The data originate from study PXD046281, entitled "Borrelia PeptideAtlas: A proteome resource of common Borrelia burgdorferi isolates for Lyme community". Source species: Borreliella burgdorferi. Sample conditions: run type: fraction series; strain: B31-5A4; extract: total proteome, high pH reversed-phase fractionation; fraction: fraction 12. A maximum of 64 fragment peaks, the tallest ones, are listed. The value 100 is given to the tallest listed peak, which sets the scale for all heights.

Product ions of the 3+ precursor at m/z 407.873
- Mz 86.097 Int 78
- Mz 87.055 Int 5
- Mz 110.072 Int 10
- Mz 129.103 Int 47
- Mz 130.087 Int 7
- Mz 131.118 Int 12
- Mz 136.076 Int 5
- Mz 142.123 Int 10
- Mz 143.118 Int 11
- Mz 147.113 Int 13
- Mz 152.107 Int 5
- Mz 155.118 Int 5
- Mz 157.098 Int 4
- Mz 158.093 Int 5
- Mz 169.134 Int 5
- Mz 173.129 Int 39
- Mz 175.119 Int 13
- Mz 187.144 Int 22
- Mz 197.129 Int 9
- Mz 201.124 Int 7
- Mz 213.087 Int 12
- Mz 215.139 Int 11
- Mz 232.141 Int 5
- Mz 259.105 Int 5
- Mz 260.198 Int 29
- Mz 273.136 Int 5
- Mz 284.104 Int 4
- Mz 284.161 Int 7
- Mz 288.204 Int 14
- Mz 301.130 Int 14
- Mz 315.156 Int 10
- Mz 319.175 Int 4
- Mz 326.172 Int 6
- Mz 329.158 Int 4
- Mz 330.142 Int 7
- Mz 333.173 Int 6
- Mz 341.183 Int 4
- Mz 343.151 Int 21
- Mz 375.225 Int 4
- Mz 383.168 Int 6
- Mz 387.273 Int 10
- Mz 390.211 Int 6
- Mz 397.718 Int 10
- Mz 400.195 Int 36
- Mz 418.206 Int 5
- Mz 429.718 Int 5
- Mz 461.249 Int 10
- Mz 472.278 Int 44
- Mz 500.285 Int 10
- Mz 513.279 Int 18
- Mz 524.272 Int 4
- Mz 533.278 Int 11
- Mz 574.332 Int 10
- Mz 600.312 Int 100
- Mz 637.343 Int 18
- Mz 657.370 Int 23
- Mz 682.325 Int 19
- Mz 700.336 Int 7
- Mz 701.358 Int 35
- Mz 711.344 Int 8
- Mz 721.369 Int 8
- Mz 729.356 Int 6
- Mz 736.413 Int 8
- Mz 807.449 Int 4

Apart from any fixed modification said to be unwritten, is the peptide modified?
Yes, namely oxidation on M5.

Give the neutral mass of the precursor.
1220.597 Da, which is the difference m/z − 1.00728 multiplied by 3.

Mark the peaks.
175.119 [y1]; 390.211 [y3]; 461.249 [y4]; 574.332 [y5]; 721.369 [y6]; 429.718 [y7^2+]; 201.124 [b2]; 158.093 [y1-NH3]; 657.370 [y6-CH4SO]; 397.718 [y7-CH4SO^2+]; 173.129 [a2]; 86.097 [imm L/I]; 110.072 [imm H]; 136.076 [imm Y]

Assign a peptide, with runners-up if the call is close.
SIYHM[Oxidation]IAQSR
Probability: 0.99

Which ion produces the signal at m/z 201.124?
That's b2 at m/z 201.124, in other words the first 2 residues (SI), charge 1+.